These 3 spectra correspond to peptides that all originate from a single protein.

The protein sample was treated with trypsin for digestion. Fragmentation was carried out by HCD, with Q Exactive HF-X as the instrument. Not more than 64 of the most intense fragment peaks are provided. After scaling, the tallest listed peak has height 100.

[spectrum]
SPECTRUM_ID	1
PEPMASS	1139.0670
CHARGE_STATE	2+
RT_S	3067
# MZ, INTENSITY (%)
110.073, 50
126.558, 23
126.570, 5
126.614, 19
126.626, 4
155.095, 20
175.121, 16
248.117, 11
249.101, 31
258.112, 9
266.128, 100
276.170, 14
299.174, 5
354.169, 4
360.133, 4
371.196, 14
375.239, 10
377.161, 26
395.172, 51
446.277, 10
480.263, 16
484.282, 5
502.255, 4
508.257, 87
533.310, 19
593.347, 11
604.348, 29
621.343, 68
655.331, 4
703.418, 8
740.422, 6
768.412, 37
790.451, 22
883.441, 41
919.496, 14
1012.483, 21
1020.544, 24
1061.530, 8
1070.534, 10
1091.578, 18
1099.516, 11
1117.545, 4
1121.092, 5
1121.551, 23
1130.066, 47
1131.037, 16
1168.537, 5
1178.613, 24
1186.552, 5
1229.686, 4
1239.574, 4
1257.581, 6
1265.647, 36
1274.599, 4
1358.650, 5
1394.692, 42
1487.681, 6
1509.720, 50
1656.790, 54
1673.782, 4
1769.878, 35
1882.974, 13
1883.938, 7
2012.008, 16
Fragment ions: 175.121 y1 | 276.170 y2 | 375.239 y3 | 446.277 y4 | 533.310 y5 | 604.348 y6 | 703.418 y7 | 790.451 y8 | 919.496 y9 | 1020.544 y10 | 1091.578 y11 | 1178.613 y12 | 1265.647 y13 | 1394.692 y14 | 1509.720 y15 | 1656.790 y16 | 1769.878 y17 | 1882.974 y18 | 2012.008 y19 | 1070.534 y20^2 | 266.128 b2 | 395.172 b3 | 508.257 b4 | 621.343 b5 | 768.412 b6 | 883.441 b7 | 1012.483 b8 | 1099.516 b9 | 1186.552 b10 | 1257.581 b11 | 1487.681 b13 | 1673.782 b15 | 1061.530 y20-18^2 | 248.117 b2-18 | 249.101 b2-17 | 377.161 b3-18 | 1168.537 b10-18 | 1239.574 b11-18 | 480.263 a4 | 593.347 a5 | 740.422 a6 | 1130.066 precursor-18^2 | 258.112 int(QE) | 371.196 int(QEI) | 484.282 int(QEIL) | 110.073 imm. H
Peptide call: HQEILFDESSATESVASAVTR
Posterior probability: 0.99

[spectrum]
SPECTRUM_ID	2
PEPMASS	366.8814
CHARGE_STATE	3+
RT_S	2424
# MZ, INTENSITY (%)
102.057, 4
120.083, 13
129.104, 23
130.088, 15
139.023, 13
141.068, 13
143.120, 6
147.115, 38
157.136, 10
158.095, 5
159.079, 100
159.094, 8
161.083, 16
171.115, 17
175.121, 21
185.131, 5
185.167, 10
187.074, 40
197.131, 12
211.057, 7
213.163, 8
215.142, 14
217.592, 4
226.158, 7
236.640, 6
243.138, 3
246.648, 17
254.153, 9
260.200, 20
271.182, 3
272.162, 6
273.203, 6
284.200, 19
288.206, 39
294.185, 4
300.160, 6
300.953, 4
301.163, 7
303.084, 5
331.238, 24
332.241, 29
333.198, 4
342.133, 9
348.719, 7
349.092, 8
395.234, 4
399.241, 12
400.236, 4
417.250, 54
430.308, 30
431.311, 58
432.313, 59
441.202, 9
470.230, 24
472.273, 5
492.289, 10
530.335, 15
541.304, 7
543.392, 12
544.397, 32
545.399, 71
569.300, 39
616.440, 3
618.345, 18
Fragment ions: 175.121 y1 | 288.206 y2 | 417.250 y3 | 530.335 y4 | 226.158 b2 | 470.230 b4 | 569.300 b5 | 158.095 y1-17 | 271.182 y2-17 | 399.241 y3-18 | 541.304 a5 | 102.057 imm. E
Peptide call: KPEDVLEIR
Posterior probability: 0.99

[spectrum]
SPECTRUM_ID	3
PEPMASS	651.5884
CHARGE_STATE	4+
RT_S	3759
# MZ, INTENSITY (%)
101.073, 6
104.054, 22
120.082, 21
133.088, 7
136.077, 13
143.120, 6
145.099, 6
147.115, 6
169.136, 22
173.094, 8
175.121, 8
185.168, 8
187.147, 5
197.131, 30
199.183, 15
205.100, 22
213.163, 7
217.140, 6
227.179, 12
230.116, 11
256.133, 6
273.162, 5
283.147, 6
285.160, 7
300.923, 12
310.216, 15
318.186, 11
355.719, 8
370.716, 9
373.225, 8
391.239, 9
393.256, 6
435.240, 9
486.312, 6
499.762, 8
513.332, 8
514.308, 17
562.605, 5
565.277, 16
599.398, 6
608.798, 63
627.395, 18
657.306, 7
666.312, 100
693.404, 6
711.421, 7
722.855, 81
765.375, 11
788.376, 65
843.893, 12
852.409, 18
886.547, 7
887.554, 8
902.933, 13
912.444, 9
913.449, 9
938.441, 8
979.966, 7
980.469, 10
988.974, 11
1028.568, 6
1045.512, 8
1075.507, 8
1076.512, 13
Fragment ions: 175.121 y1 | 373.225 y3 | 370.716 y6^2 | 435.240 y7^2 | 499.762 y8^2 | 565.277 y9^2 | 608.798 y10^2 | 666.312 y11^2 | 722.855 y12^2 | 788.376 y13^2 | 852.409 y14^2 | 902.933 y15^2 | 938.441 y16^2 | 988.974 y17^2 | 1045.512 y18^2 | 205.100 b2 | 318.186 b3 | 514.308 b5 | 627.395 b6 | 657.306 y11-18^2 | 843.893 y14-17^2 | 979.966 y17-18^2 | 980.469 y17-17^2 | 486.312 a5 | 599.398 a6 | 145.099 int(TA-28) | 169.136 int(PV-28) | 173.094 int(TA) | 185.168 int(VI-28) | 197.131 int(PV) | 213.163 int(VI) | 230.116 int(TQ) | 310.216 int(LPV) | 101.073 imm. Q | 104.054 imm. M | 120.082 imm. F
Peptide call: FGLPVITATQMLDSMEENPRPTR
Posterior probability: 0.99

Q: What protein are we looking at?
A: Pyruvate kinase (pyk, A0AB35G0F5, Leuconostoc gelidum).

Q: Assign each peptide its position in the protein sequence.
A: KPEDVLEIR (197-205), FGLPVITATQMLDSMEENPRPTR (271-293), HQEILFDESSATESVASAVTR (346-366).

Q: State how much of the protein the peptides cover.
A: 53 of its 473 residues (11%).